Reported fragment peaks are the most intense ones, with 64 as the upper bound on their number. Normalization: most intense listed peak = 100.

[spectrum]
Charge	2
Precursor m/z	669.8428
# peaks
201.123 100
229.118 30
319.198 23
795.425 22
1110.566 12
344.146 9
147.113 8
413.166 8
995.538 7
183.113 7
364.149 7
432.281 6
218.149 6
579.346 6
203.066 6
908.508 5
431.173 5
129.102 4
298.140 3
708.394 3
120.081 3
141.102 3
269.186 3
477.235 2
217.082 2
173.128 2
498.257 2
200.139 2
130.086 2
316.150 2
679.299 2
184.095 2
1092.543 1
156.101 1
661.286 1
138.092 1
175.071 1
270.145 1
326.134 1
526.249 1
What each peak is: y1 +K (147.11) | y2 +A (218.15) | y3 +T (319.20) | y4 +I (432.28) | y5 +F (579.35) | y6 +E (708.39) | y7 +S (795.43) | y8 +L (908.51) | y9 +S (995.54) | y10 +D (1110.57) | b2 +DL (229.12) | b3 +D (344.15) | b4 +S (431.17) | y1-18 (129.10) | y1-17 (130.09) | y2-18 (200.14) | y10-18 (1092.54) | b3-18 (326.13) | b4-18 (413.17) | b5-18 (526.25) | a2 (201.12) | a3 (316.15) | internal-DS-28 (175.07) | internal-DS (203.07) | internal-SE (217.08) | internal-SEF (364.15) | internal-LSEF (477.24) | imm(F) (120.08)
Rank 1: DLDSLSEFITAK, 99%
Molecular formula: C59H95N13O22
Calculated monoisotopic mass: 1337.6715 Da
Matched intensity: 91%
Bond coverage: 10 of 11

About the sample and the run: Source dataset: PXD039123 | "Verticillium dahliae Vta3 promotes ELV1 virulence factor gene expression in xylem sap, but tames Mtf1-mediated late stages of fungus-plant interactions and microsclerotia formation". Derived from Verticillium dahliae JR2. Sample details: strain: JR2; material: mycelium; medium: potato dextrose medium; time: 5 days growth; extract: GFP-Trap pull-down eluate. The peptides come from proteins digested with trypsin. MS/MS acquired on Q Exactive HF. Where isotope peaks gave a fragment's charge, it was converted to its singly charged m/z.